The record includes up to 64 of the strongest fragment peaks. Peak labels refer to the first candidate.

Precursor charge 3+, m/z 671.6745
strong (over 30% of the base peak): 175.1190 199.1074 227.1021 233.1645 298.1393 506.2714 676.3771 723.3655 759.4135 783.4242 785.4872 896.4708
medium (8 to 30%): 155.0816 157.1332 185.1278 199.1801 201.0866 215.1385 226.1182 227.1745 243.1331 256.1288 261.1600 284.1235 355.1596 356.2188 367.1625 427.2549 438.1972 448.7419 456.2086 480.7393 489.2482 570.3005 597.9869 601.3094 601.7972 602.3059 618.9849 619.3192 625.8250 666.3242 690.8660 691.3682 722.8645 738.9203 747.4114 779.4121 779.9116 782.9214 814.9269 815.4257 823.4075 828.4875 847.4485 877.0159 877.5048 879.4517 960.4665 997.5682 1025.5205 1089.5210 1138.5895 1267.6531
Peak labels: 175.1190: y1 +R, 506.2714: y4 +PFS, 676.3771: y6 +GL, 823.4075: y7 +M(+15.99), 960.4665: y8 +H, 480.7393: y8(2+), 1089.5210: y9 +E, 601.7972: y10(2+) +L, 666.3242: y11(2+) +E, 722.8645: y12(2+) +L, 779.4121: y13(2+) +I, 814.9269: y14(2+) +A, 879.4517: y15(2+) +E, 618.9849: y16(3+) +P, 256.1288: b3 +TGP, 456.2086: b5 +EA, 489.2482: y4-NH3, 759.4135: y7-CH4SO, 896.4708: y8-CH4SO, 448.7419: y8-CH4SO(2+), 1025.5205: y9-CH4SO, 690.8660: y12-CH4SO(2+), 747.4114: y13-CH4SO(2+), 782.9214: y14-CH4SO(2+), 847.4485: y15-CH4SO(2+), 367.1625: b4-H2O, 438.1972: b5-H2O, 284.1235: int GPE, 298.1393: int PEA, 355.1596: int GPEA, 356.2188: int ILE, 427.2549: int EAIL, 619.3192: y16(3+) isotope, 691.3682: y12-CH4SO(2+) isotope, 723.3655: y12(2+) isotope, 779.9116: y13(2+) isotope, 783.4242: y14-CH4SO(2+) isotope, 815.4257: y14(2+) isotope
Proposed sequence: TGPEAILELEHM(+15.99)GLPFSR
Confidence: very strong, 99%
PTMs: oxidation on M12; Chemical formula: C89H141N23O28S; Theoretical neutral mass: 2012.0037 Da; Mass error: -1.0 ppm; Bonds covered: 13 of 17; Neutral mass: 2012.002 Da; Stretches of unproven order: T1-G2, G13-L14, P15-S17

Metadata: The sample is from Salmonella enterica subsp. enterica serovar Cerro. The peptides result from digestion with trypsin. MS used: Q Exactive.